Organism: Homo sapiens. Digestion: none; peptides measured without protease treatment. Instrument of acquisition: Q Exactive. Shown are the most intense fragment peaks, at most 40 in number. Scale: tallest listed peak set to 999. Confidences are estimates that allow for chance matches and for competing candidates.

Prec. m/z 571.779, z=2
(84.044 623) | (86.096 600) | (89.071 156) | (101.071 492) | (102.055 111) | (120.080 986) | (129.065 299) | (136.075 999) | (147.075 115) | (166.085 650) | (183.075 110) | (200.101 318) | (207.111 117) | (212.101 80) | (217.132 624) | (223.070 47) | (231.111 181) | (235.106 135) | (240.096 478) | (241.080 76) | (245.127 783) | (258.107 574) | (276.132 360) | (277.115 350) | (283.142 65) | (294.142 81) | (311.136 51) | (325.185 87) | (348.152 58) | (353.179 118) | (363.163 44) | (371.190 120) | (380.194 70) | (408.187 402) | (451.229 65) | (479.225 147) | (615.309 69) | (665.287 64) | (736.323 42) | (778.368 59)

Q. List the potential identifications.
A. EQIPFYAQF (confident, 99%)

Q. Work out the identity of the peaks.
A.
y1 +F	166.085
y2 +Q	294.142
b2 +EQ	258.107
b3 +I	371.190
b5 +PF	615.309
b6 +Y	778.368
y2-H2O	276.132
y2-NH3	277.115
y3-NH3	348.152
b2-H2O	240.096
b2-NH3	241.080
b3-H2O	353.179
a1	102.055
internal-AQ	200.101
internal-YA-CO	207.111
internal-PF-CO	217.132
internal-YA	235.106
internal-PF	245.127
internal-FY-CO	283.142
internal-FY	311.136
internal-YAQ	363.163
internal-PFY	408.187
internal-PFYA	479.225
imm E-H2O	84.044
imm L/I	86.096
imm Q	101.071
imm F	120.080
imm Y	136.075

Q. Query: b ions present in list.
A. b2, b3, b5 and b6.

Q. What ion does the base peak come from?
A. The peak at m/z 136.075 comes from imm Y, that is, the immonium ion of tyrosine.

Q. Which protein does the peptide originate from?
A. Odontogenic ameloblast-associated protein (ODAM, A1E959), residues 175 to 183.